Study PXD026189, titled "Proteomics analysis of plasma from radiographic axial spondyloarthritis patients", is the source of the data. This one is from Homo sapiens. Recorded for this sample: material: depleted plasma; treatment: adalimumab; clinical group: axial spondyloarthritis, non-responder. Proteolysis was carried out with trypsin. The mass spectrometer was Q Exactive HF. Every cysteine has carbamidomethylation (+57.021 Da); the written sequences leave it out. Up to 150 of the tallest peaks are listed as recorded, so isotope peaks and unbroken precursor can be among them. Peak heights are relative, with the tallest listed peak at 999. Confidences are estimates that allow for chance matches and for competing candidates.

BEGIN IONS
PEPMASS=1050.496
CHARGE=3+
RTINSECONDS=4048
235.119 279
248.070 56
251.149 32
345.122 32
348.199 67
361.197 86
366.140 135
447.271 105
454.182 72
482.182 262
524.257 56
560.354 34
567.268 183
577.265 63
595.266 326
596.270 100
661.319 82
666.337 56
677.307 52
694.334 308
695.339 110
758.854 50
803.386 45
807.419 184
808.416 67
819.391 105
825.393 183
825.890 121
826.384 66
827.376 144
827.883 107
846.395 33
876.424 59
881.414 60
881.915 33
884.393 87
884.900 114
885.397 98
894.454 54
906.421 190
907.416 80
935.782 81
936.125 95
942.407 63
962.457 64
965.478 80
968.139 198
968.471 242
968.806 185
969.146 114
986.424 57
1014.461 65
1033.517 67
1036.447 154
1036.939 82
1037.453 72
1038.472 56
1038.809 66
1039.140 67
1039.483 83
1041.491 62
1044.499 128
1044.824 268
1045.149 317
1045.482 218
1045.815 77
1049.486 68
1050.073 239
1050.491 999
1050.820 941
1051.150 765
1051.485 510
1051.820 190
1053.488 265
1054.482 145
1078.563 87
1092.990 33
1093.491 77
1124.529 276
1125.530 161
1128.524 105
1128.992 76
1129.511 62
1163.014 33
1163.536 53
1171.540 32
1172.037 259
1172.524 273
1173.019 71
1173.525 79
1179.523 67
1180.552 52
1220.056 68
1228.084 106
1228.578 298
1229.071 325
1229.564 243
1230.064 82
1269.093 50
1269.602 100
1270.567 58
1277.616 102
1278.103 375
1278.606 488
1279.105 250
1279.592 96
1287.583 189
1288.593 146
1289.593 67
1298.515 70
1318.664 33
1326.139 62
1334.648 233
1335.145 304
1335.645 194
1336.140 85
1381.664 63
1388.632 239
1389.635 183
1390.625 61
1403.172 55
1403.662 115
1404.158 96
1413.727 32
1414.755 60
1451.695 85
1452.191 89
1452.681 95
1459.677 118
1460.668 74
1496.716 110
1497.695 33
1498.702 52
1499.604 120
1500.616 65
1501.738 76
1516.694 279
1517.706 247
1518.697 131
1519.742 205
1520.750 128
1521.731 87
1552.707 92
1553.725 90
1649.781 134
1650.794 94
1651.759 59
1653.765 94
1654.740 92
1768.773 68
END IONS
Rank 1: CSPHLVLSALTSDN(deam)HGATYAFSGTHYWR
Probability correct: 98%
Matched intensity: 73%; Precursor neutral mass: 3148.466 Da; Order taken from the database: C1-S2, T11-S12, G23-T24, W27-R28
Labelled peaks: internal PH at 235.12; b2 at 248.07; internal HL at 251.15; b3 at 345.12; y2 at 361.20; internal PHLV at 447.27; b4 at 482.18; y3 at 524.26; internal PHLVL at 560.35; a5 at 567.27; b5-H2O at 577.27; b5 at 595.27; b5 isotope at 596.27; y4 at 661.32; a6 at 666.34; b6 at 694.33; b6 isotope at 695.34; y13²⁺ at 758.85; b7 at 807.42; b7 isotope at 808.42; y6 at 819.39; y14²⁺ at 827.38; y14²⁺ isotope at 827.88; b17²⁺ at 881.41; b17²⁺ isotope at 881.92; y15²⁺ at 884.90; y15²⁺ isotope at 885.40; b8 at 894.45; y7 at 906.42; y25³⁺ at 935.78; y16²⁺ at 942.41; b9 at 965.48; y26³⁺ at 968.14; y26³⁺ isotope at 968.47; y26³⁺ 2nd isotope at 968.81; y26³⁺ 3rd isotope at 969.15; y18²⁺ at 1036.45; prec-H2O³⁺ at 1044.50; prec-NH3³⁺ at 1044.82; prec³⁺ at 1050.49; prec³⁺ isotope at 1050.82; prec³⁺ 2nd isotope at 1051.15; prec³⁺ 3rd isotope at 1051.49; y8 at 1053.49; y8 isotope at 1054.48; b10 at 1078.56; y19²⁺ at 1092.99; y19²⁺ isotope at 1093.49; y9 at 1124.53; y9 isotope at 1125.53; y20²⁺ at 1128.52; y21-H2O²⁺ at 1163.01; y21²⁺ at 1172.04; y22-NH3²⁺ at 1220.06; y22²⁺ at 1228.58; y22²⁺ isotope at 1229.07; y22²⁺ 2nd isotope at 1229.56; y22²⁺ 3rd isotope at 1230.06; y23-H2O²⁺ at 1269.09; y23-H2O²⁺ isotope at 1269.60; y10-NH3 at 1270.57; y23²⁺ at 1278.10; y23²⁺ isotope at 1278.61; y23²⁺ 2nd isotope at 1279.11; y10 at 1287.58; y10 isotope at 1288.59; y10 2nd isotope at 1289.59; y24-NH3²⁺ at 1326.14; y24²⁺ at 1334.65; y24²⁺ isotope at 1335.15; y24²⁺ 2nd isotope at 1335.65; y24²⁺ 3rd isotope at 1336.14; b13 at 1381.66; y11 at 1388.63; y11 isotope at 1389.64; y25²⁺ at 1403.17; y25²⁺ isotope at 1403.66; y25²⁺ 2nd isotope at 1404.16; y26²⁺ at 1451.70; y26²⁺ isotope at 1452.19; y26²⁺ 2nd isotope at 1452.68; y12 at 1459.68; y12 isotope at 1460.67; b14 at 1496.72; y13-H2O at 1498.70; y13 at 1516.69; y13 isotope at 1517.71; y13 2nd isotope at 1518.70; y14 at 1653.77; y15 at 1768.77